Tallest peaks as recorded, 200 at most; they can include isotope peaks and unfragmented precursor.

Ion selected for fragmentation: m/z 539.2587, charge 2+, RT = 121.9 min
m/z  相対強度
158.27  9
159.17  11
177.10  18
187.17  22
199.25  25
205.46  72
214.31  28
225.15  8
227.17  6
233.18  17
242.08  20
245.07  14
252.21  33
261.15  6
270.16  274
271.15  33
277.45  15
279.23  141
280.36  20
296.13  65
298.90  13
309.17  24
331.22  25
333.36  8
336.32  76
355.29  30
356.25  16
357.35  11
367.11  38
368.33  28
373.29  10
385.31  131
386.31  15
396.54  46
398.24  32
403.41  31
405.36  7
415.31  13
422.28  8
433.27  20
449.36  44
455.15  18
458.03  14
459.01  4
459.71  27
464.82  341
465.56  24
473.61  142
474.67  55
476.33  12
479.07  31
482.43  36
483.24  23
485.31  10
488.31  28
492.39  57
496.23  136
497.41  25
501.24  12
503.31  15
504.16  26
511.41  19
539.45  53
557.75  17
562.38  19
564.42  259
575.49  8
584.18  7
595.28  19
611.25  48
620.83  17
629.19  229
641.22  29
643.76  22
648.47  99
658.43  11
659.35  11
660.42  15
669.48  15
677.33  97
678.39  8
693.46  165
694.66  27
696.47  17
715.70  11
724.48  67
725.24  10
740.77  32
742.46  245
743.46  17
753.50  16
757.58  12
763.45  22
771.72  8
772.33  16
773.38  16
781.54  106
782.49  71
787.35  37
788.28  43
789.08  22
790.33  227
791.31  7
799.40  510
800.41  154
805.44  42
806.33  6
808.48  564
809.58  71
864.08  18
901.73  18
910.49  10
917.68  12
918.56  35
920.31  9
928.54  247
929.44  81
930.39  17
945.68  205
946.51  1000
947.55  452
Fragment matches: b2-H2O at 252.21, b2 at 270.16, y2 at 279.23, y3 at 336.32, b3 at 385.31, b3 isotope at 386.31, y4 at 449.36, b4-H2O at 496.23, y5 at 564.42, b5-H2O at 611.25, y6 at 693.46, b6-H2O at 724.48, b6 at 742.46, b6 isotope at 743.46, b7-H2O at 781.54, b7 at 799.40, b7 isotope at 800.41, y7 at 808.48, y7 isotope at 809.58, b8-H2O at 928.54, b8-H2O isotope at 929.44, b8 at 946.51, b8 isotope at 947.55
ID: (fo)-LQDEDLGFL
Posterior probability: 55%
Lower-ranked matches: none

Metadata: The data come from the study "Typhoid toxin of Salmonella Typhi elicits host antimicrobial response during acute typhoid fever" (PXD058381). This one is from Homo sapiens. Recorded for this sample: material: blood plasma, immunodepleted of 14 abundant proteins. Digestion was done with trypsin. Data were collected with CID fragmentation on LTQ Orbitrap Elite. Fragment m/z values are accurate only to about 0.5.